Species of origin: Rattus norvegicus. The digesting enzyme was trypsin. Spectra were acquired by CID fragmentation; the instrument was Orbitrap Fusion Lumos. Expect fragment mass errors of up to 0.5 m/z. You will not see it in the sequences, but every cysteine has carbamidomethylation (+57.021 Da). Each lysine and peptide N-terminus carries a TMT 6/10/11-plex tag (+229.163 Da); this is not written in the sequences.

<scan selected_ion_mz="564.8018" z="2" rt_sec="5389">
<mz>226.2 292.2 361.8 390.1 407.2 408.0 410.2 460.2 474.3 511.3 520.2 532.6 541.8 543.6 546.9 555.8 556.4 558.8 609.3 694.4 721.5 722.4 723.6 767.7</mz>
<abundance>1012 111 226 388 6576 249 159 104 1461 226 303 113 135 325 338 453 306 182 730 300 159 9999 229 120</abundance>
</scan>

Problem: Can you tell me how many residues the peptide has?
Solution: Length: 7 residues.

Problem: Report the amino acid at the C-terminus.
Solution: Tyrosine, Y.

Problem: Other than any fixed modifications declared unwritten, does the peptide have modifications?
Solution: Negative.

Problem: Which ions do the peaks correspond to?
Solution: y3 at 407.2; y4 at 520.2; b3 at 609.3; b4 at 722.4; b4++ at 361.8; b6++ at 474.3; y3-NH3 at 390.1; a4 at 694.4; precursor-H2O++ at 555.8; y3 M+1 at 408.0

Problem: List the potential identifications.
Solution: NQHIPQY, high, 98%

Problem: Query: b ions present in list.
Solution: b3, b4 and b6.

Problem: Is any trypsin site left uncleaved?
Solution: No.